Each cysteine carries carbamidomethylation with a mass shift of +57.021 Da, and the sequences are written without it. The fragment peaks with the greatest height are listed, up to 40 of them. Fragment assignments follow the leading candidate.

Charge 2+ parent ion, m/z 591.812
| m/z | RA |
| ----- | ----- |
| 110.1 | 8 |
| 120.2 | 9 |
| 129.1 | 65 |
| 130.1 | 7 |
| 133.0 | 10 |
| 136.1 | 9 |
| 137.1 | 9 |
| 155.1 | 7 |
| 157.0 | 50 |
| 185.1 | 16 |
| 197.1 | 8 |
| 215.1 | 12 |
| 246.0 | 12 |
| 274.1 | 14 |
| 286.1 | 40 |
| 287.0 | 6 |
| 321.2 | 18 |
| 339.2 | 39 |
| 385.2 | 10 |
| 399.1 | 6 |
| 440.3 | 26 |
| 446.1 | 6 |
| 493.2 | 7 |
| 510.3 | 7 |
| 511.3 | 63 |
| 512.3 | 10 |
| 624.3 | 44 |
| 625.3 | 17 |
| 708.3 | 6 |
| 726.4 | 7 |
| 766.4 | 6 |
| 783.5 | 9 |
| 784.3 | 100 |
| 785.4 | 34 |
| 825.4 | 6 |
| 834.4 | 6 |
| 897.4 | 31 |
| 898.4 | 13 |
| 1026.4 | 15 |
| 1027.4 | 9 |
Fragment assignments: 185.1 [y1], 339.2 [y3], 440.3 [y4], 511.3 [y5], 624.3 [y6], 784.3 [y7], 897.4 [y8], 1026.4 [y9], 157.0 [b2], 286.1 [b3], 399.1 [b4], 321.2 [y3-H2O], 493.2 [y5-H2O], 766.4 [y7-H2O], 726.4 [b7-NH3], 129.1 [a2], 512.3 [y5 13C], 625.3 [y6 13C], 785.4 [y7 13C], 898.4 [y8 13C], 1027.4 [y9 13C]
Sequences that fit:
1. GVEICIATPGR[+10.0083] (0.99)
Chemical formula: C43[13C]6H85N11[15N]4O16S; Backbone bonds with an ion: 8 of 10; Neutral mass: 1181.609 Da

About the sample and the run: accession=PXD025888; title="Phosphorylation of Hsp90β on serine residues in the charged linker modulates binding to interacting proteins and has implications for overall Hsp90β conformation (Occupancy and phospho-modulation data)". Sample: Homo sapiens. For these measurements the instrument was Orbitrap Fusion. Fragment masses are of low resolution, good to about 0.5 m/z.